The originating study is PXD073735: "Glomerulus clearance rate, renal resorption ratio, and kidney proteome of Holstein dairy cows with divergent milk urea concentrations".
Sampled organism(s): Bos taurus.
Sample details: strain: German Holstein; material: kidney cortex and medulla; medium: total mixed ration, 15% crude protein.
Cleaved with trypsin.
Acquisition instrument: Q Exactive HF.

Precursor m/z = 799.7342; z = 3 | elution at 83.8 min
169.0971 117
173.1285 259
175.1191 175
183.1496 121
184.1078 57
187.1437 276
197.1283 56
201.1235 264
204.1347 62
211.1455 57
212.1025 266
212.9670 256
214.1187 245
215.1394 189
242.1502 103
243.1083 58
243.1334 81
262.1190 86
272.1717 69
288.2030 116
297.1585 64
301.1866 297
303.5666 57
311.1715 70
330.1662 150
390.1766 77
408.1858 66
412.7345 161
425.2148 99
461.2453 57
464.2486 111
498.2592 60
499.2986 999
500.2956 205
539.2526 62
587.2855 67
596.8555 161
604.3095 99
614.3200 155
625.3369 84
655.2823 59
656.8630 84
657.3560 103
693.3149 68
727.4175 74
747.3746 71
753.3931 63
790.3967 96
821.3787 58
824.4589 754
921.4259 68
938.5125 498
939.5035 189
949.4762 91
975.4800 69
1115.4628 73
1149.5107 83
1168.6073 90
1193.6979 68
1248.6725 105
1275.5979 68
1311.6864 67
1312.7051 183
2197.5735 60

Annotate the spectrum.
y(1) = 175.1191, y(2) = 288.2030, y(4) = 499.2986, y(5) = 614.3200, y(6) = 727.4175, y(7) = 824.4589, y(7) 2+ = 412.7345, y(8) = 938.5125, y(11) = 1248.6725, b(2) = 215.1394, b(5) = 604.3095, b(6) = 790.3967, b(7) = 921.4259, b(9) = 1149.5107, y(8)-NH3 2+ = 461.2453, b(2)-H2O = 197.1283, b(5)-NH3 = 587.2855, a(2) = 187.1437, PI-CO internal = 183.1496, NP-CO internal = 184.1078, PI internal = 211.1455, NP internal = 212.1025, NV internal = 214.1187, NQ internal = 243.1083, FN internal = 262.1190, PNV internal = 311.1715, FNQ internal = 390.1766, NPNV internal = 425.2148

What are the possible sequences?
TLFNQWMNNPNVNPIDPNLR
Estimated probability: 0.99
Could also be: none

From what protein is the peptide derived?
Aminopeptidase N (ANPEP, P79098), residues 773 to 792.